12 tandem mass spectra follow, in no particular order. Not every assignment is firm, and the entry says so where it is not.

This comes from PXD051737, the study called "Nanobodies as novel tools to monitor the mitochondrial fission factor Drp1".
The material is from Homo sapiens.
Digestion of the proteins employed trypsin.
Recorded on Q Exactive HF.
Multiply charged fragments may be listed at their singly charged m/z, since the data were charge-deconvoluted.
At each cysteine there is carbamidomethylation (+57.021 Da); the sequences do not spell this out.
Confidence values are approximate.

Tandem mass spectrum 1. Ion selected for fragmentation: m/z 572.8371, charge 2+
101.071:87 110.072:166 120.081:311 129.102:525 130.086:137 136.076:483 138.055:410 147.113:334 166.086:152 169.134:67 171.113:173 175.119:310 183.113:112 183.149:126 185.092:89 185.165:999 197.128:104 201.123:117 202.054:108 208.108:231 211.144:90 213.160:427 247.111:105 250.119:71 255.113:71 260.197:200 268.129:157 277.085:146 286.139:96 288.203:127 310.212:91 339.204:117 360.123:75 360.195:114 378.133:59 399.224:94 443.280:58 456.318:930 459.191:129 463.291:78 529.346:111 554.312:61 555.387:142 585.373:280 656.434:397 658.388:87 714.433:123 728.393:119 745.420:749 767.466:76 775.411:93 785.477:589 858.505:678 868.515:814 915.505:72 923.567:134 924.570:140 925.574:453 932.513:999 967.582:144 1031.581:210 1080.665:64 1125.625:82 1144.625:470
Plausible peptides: {"IVM[+15.9949]ETVPVLK": "99%"}
Elemental formula: C52H93N11O15S; Species: Homo sapiens
Assignments:
129.10 → y1-H2O
130.09 → y1-NH3
147.11 → y1
185.17 → a2
213.16 → b2
260.20 → y2
310.21 → int(PVL)
360.12 → int(M[+15.9949]ET-H2O)
360.20 → b3
378.13 → int(M[+15.9949]ET)
456.32 → y4
555.39 → y5
656.43 → y6
767.47 → y7-H2O
785.48 → y7
868.52 → y8-CH4SO
932.51 → y8
967.58 → y9-CH4SO
1031.58 → y9

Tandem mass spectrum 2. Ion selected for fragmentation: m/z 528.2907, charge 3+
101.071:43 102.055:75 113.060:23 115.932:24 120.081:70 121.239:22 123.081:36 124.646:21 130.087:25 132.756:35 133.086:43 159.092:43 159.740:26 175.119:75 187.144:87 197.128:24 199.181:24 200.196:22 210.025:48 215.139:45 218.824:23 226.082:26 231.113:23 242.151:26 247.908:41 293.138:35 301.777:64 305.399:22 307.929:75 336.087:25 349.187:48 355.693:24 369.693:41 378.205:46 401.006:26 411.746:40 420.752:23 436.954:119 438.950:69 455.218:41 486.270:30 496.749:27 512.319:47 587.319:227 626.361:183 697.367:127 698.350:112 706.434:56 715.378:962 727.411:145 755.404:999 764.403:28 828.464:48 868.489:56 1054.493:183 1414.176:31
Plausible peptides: {"AQLPVM[+15.9949]VIVTPQDR": "40%"}
Assignments:
101.07 → imm(Q)
175.12 → y1
197.13 → int(PV)
242.15 → int(QL)
349.19 → y6-H2O^2+
587.32 → y10^2+
697.37 → y6-H2O
698.35 → y6-NH3
715.38 → y6
755.40 → b7
828.46 → y7
868.49 → b8

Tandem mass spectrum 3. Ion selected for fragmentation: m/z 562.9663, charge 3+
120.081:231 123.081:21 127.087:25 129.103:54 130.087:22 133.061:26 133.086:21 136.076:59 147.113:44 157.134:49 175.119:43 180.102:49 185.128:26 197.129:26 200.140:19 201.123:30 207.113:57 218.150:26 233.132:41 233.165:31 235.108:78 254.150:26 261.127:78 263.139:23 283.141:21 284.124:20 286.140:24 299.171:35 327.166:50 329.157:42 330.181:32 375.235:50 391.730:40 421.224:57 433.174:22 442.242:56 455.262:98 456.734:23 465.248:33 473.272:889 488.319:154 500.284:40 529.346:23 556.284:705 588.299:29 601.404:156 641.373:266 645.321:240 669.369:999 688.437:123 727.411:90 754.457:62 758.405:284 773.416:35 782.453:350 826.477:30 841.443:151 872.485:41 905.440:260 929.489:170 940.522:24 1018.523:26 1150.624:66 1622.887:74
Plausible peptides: {"RGDINLLM[+15.9949]LGDPGTAK": "99%"}
Elemental formula: C71H123N21O24S; Species: Homo sapiens
Assignments:
129.10 → y1-H2O
130.09 → y1-NH3
147.11 → y1
180.10 → y4-NH3^2+
200.14 → y2-H2O
201.12 → y2-NH3
218.15 → y2
233.13 → int(LM[+15.9949]-CO)
261.13 → int(LM[+15.9949])
286.14 → y6-NH3^2+
327.17 → int(PGTA)
329.16 → b3
391.73 → b7^2+
433.17 → int(M[+15.9949]LGD)
442.24 → b4
455.26 → y5-H2O
456.73 → b8-NH3^2+
465.25 → b8^2+
473.27 → y5
556.28 → b5
588.30 → y6
641.37 → a6
645.32 → y7
669.37 → b6
754.46 → a7
758.41 → y8
782.45 → b7
841.44 → y9-CH4SO
905.44 → y9
929.49 → b8
1018.52 → y10
1150.62 → b11-CH4SO

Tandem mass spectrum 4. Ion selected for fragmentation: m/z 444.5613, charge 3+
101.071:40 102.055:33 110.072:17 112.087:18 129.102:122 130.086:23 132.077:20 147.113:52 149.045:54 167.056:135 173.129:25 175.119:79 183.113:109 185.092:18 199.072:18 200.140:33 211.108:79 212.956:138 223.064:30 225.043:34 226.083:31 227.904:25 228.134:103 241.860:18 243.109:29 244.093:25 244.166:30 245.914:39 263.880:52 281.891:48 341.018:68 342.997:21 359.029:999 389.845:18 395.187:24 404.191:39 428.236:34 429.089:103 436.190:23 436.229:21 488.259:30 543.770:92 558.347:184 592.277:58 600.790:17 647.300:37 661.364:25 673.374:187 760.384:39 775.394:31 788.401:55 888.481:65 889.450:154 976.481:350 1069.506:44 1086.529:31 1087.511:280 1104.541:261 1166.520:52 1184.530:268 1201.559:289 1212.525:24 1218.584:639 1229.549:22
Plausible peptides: {"LNQSTDDINRR": "99%"}
Elemental formula: C52H90N20O21; Species: Homo sapiens
Assignments:
101.07 → imm(Q)
112.09 → imm(R-NH3)
175.12 → y1
200.14 → a2
211.11 → b2-NH3
228.13 → b2
243.11 → int(NQ)
428.24 → y3-NH3
543.77 → y9-H2O^2+
558.35 → y4
600.79 → y10-H2O^2+
673.37 → y5
788.40 → y6
889.45 → y7
976.48 → y8
1086.53 → y9-H2O
1087.51 → y9-NH3
1104.54 → y9
1201.56 → y10-NH3
1218.58 → y10

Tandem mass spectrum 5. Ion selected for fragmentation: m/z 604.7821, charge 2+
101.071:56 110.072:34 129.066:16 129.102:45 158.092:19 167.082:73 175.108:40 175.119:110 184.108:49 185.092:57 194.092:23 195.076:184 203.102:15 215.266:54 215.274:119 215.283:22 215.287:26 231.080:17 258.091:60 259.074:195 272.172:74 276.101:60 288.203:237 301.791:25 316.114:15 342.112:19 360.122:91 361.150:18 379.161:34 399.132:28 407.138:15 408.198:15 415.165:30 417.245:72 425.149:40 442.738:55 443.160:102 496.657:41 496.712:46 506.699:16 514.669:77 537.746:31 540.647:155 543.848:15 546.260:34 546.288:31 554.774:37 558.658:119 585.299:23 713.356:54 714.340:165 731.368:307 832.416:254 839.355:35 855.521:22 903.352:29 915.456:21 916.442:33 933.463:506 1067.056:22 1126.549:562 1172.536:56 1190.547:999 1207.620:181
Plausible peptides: {"QM[+15.9949]TTQGEELR": "99%"}
Elemental formula: C47H81N15O20S; Species: Homo sapiens
Assignments:
101.07 → a1
158.09 → y1-NH3
175.12 → y1
258.09 → b2-H2O
259.07 → b2-NH3
276.10 → b2
288.20 → y2
316.11 → int(GEE)
360.12 → b3-NH3
408.20 → y7-NH3^2+
417.25 → y3
546.29 → y4
585.30 → y5-H2O
713.36 → y6-H2O
714.34 → y6-NH3
731.37 → y6
832.42 → y7
903.35 → b8-H2O
915.46 → y8-H2O
916.44 → y8-NH3
933.46 → y8

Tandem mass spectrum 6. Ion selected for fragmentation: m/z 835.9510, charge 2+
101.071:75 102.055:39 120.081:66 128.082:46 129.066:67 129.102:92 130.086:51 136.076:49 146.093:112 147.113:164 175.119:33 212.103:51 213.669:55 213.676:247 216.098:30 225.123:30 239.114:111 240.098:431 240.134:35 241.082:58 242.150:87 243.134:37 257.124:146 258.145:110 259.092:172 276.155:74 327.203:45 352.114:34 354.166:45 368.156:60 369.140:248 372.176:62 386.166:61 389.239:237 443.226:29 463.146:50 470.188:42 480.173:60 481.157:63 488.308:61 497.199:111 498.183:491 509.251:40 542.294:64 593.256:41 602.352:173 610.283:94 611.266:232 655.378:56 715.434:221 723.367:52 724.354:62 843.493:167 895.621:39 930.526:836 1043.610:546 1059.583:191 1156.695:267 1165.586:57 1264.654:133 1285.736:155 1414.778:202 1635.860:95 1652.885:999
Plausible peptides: {"QQEELLSQLNVLEK": "99%"}
Elemental formula: C72H123N19O26; Species: Homo sapiens
Assignments:
101.07 → a1
102.06 → imm(E)
129.10 → y1-H2O
130.09 → y1-NH3
147.11 → y1
216.10 → int(SQ)
225.12 → int(EL-H2O)
239.11 → b2-H2O
240.10 → b2-NH3
241.08 → int(EE-H2O)
242.15 → int(QL)
243.13 → int(EL)
257.12 → b2
258.15 → y2-H2O
259.09 → int(EE)
276.16 → y2
327.20 → int(LNV)
354.17 → int(EEL-H2O)
368.16 → b3-H2O
369.14 → b3-NH3
372.18 → int(EEL)
386.17 → b3
389.24 → y3
443.23 → int(SQLN)
488.31 → y4
497.20 → b4-H2O
498.18 → b4-NH3
602.35 → y5
610.28 → b5-H2O
611.27 → b5-NH3
715.43 → y6
723.37 → b6-H2O
724.35 → b6-NH3
843.49 → y7
930.53 → y8
1043.61 → y9
1156.70 → y10
1165.59 → b10-H2O
1264.65 → b11-H2O
1285.74 → y11
1414.78 → y12

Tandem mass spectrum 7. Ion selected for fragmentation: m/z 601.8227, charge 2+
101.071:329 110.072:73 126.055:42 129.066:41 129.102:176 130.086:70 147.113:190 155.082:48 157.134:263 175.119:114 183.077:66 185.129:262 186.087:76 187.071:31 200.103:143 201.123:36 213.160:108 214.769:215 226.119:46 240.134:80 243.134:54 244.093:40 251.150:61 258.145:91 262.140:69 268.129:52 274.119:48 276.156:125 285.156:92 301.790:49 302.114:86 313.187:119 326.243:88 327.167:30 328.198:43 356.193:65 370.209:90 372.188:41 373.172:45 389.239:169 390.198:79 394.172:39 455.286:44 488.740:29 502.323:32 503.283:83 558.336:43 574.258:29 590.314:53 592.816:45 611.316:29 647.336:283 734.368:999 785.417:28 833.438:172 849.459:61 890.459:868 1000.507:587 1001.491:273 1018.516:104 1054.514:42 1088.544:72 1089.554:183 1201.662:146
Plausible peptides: {"IAQGVSGSIQDK": "99%"}
Elemental formula: C50H87N15O19; Species: Homo sapiens
Assignments:
101.07 → imm(Q)
129.10 → y1-H2O
130.09 → y1-NH3
147.11 → y1
157.13 → a2
185.13 → b2
186.09 → int(QG)
200.10 → int(AQ)
201.12 → int(SI)
240.13 → int(GSI-H2O)
244.09 → int(QD)
258.15 → int(GSI)
262.14 → y2
285.16 → int(QGV)
313.19 → b3
356.19 → int(AQGV)
370.21 → b4
372.19 → y3-H2O
373.17 → y3-NH3
390.20 → y3
503.28 → y4
590.31 → y5
592.82 → parent-H2O^2+
647.34 → y6
734.37 → y7
833.44 → y8
890.46 → y9
1000.51 → y10-H2O
1001.49 → y10-NH3
1018.52 → y10
1089.55 → y11

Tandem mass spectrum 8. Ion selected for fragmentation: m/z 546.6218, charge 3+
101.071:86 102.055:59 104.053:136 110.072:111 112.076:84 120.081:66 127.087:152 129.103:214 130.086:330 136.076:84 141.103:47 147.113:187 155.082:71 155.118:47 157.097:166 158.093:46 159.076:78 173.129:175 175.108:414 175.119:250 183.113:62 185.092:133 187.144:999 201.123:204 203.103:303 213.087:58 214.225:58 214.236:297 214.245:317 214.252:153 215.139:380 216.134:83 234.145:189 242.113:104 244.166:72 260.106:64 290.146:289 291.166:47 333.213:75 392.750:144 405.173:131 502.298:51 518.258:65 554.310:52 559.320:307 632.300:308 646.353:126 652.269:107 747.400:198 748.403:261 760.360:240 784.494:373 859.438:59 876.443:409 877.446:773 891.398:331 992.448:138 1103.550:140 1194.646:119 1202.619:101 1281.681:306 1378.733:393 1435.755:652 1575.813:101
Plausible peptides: {"TTGPSSEGHPAALVVSK": "99%"}
Elemental formula: C70H116N20O25; Species: Homo sapiens
Assignments:
102.06 → imm(E)
110.07 → imm(H)
129.10 → y1-H2O
130.09 → y1-NH3
147.11 → y1
175.11 → a2
185.09 → b2-H2O
203.10 → b2
216.13 → y2-H2O
234.15 → y2
242.11 → b3-H2O
333.21 → y3
392.75 → y8^2+
554.31 → y11^2+
784.49 → y8
1194.65 → y12
1281.68 → y13
1378.73 → y14
1435.76 → y15

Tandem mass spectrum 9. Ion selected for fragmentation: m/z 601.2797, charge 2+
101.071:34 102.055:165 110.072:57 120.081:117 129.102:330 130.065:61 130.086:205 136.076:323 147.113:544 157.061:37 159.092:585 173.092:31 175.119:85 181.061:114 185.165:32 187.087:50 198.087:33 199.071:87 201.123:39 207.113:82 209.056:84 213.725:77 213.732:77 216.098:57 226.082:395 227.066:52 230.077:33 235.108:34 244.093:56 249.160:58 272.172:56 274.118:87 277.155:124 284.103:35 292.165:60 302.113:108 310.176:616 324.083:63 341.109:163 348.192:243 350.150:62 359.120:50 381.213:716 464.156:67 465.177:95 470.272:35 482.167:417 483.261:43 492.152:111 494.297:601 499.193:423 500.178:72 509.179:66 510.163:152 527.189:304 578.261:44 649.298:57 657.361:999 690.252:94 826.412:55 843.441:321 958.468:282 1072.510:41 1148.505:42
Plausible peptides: {"ENDWYLAYK": "99%"}
Elemental formula: C57H76N12O17; Species: Homo sapiens
Assignments:
102.06 → a1
129.10 → y1-H2O
130.09 → y1-NH3
136.08 → imm(Y)
147.11 → y1
159.09 → imm(W)
207.11 → int(AY-CO)
216.10 → a2
226.08 → b2-H2O
227.07 → b2-NH3
230.08 → int(ND)
235.11 → int(AY)
244.09 → b2
249.16 → int(YL-CO)
274.12 → int(DW-CO)
277.16 → int(YL)
292.17 → y2-H2O
302.11 → int(DW)
310.18 → y2
341.11 → b3-H2O
348.19 → int(YLA)
350.15 → int(WY)
359.12 → b3
381.21 → y3
465.18 → int(DWY)
494.30 → y4
527.19 → b4-H2O
578.26 → int(DWYL)
657.36 → y5
690.25 → b5-H2O
826.41 → y6-NH3
843.44 → y6
958.47 → y7
1072.51 → y8

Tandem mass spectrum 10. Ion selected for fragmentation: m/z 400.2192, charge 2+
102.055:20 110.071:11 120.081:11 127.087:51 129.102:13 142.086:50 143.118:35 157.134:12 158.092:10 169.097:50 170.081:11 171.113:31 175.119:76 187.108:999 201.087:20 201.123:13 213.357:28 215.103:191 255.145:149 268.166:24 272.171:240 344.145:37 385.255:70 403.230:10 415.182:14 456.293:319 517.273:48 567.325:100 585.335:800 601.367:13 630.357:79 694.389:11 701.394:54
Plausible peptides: {"DVEAIPR": "99%"}
Elemental formula: C34H58N10O12
Assignments:
102.06 → imm(E)
158.09 → y1-NH3
175.12 → y1
187.11 → a2
201.09 → int(EA)
215.10 → b2
255.15 → y2-NH3
272.17 → y2
344.15 → b3
385.26 → y3
415.18 → b4
456.29 → y4
567.33 → y5-H2O
585.34 → y5

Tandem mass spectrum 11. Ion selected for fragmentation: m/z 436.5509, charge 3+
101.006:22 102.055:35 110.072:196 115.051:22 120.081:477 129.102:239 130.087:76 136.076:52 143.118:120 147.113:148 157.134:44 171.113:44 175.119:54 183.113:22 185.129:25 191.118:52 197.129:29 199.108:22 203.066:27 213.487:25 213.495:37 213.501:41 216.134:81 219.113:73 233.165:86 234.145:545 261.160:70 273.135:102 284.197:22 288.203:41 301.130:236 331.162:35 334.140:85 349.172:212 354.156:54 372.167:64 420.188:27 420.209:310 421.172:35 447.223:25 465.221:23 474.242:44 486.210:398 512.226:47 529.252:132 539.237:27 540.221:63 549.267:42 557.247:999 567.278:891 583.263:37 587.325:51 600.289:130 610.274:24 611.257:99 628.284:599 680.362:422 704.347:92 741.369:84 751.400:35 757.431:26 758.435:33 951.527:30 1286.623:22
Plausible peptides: {"IDNVDAFMNIR": "35%"}
Assignments:
120.08 → imm(F)
175.12 → y1
288.20 → y2
334.14 → int(DAF)
474.24 → y8-H2O^2+
539.24 → b5-H2O
540.22 → b5-NH3
557.25 → b5
610.27 → b6-H2O
611.26 → b6-NH3
628.28 → b6
680.36 → y5
751.40 → y6

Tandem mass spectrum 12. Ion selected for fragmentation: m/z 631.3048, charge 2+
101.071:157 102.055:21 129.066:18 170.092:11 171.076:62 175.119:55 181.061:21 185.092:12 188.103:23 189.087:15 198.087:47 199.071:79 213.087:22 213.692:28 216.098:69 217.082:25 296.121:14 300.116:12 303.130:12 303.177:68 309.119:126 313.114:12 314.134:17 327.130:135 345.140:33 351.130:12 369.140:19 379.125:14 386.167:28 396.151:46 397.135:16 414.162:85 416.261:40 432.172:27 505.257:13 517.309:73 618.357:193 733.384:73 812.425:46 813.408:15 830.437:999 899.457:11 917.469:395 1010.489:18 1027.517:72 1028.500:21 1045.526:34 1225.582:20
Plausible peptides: {"ESQSPDTTIQR": "99%"}
Elemental formula: C50H84N16O22; Species: Homo sapiens
Assignments:
101.07 → imm(Q)
102.06 → a1
175.12 → y1
185.09 → int(SP)
188.10 → int(SQ-CO)
189.09 → a2
198.09 → int(SQ-H2O)
199.07 → b2-H2O
213.09 → int(PD)
216.10 → int(SQ)
217.08 → b2
303.13 → int(SQS)
303.18 → y2
314.13 → int(PDT)
327.13 → b3-H2O
345.14 → b3
414.16 → b4-H2O
416.26 → y3
432.17 → b4
517.31 → y4
618.36 → y5
733.38 → y6
812.43 → y7-H2O
813.41 → y7-NH3
830.44 → y7
899.46 → y8-H2O
917.47 → y8
1027.52 → y9-H2O
1028.50 → y9-NH3
1045.53 → y9